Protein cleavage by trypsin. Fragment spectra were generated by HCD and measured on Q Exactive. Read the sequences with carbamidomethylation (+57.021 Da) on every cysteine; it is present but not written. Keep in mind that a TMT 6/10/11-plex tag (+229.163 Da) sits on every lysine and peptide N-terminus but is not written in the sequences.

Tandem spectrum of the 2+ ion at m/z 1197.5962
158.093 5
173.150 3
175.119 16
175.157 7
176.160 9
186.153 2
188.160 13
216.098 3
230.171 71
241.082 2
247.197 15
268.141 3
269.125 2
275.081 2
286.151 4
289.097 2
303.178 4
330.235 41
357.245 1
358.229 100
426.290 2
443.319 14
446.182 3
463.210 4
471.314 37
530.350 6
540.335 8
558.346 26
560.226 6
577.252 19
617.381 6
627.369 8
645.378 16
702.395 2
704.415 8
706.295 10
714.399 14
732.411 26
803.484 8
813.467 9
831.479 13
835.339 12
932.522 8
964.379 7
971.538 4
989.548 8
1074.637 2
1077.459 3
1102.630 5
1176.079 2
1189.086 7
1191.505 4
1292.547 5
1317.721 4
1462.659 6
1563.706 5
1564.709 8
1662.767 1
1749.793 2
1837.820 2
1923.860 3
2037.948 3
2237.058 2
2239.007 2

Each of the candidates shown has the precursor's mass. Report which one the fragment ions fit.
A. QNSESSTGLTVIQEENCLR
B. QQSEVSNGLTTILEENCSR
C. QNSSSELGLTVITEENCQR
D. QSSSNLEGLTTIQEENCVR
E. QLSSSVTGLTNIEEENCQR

The answer is E, QLSSSVTGLTNIEEENCQR. The matched b and y ions number 2 for A, 2 for B, 7 for C, 2 for D and 25 for E.

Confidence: very high
Peak annotations: 158.093: y1-NH3, 175.119: y1, 216.098: internal TN, 230.171: intact tag, 275.081: internal NC, 286.151: y2-NH3, 289.097: internal CQ, 303.178: y2, 330.235: a1, 358.229: b1, 443.319: a2, 446.182: y3-NH3, 463.210: y3, 471.314: b2, 530.350: a3, 540.335: b3-H2O, 558.346: b3, 560.226: y4-NH3, 577.252: y4, 617.381: a4, 627.369: b4-H2O, 645.378: b4, 704.415: a5, 706.295: y5, 714.399: b5-H2O, 732.411: b5, 803.484: a6, 813.467: b6-H2O, 831.479: b6, 835.339: y6, 932.522: b7, 964.379: y7, 971.538: b8-H2O, 989.548: b8, 1074.637: a9, 1077.459: y8, 1102.630: b9, 1189.086: precursor-NH3 2+, 1191.505: y9, 1292.547: y10, 1317.721: b11, 1462.659: y12, 1563.706: y13, 1564.709: y13 iso1, 1662.767: y14, 1749.793: y15, 1923.860: y17